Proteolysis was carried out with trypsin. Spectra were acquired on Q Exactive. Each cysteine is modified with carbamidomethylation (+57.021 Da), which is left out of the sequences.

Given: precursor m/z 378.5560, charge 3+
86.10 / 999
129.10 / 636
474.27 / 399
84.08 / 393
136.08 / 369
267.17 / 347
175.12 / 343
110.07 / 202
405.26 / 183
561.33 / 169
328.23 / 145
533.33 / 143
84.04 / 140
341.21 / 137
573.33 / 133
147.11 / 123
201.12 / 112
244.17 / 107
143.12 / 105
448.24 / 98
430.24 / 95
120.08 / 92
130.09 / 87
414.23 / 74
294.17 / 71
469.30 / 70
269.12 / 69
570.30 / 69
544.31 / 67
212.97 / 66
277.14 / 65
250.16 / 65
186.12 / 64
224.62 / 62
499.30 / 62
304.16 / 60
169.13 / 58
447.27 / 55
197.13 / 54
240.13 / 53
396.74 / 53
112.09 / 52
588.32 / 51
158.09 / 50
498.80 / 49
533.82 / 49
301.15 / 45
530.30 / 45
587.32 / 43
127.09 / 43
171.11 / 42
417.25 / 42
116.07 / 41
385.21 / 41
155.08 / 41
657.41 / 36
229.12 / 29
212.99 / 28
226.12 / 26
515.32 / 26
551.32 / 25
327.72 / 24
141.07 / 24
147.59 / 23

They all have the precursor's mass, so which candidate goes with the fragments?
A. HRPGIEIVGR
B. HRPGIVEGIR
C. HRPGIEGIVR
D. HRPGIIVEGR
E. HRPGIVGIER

Candidate E, HRPGIVGIER.

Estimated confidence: almost certain, 99%
Marked peaks: 175.12 (y1), 304.16 (y2), 417.25 (y3), 474.27 (y4), 573.33 (y5), 498.80 (y9²⁺), 294.17 (b2), 147.59 (b2²⁺), 448.24 (b4), 224.62 (b4²⁺), 561.33 (b5), 158.09 (y1-NH3), 277.14 (b2-NH3), 533.33 (a5), 84.04 (Imm-E-H2O), 86.10 (Imm-L/I), 110.07 (Imm-H), 112.09 (Imm-R-NH3)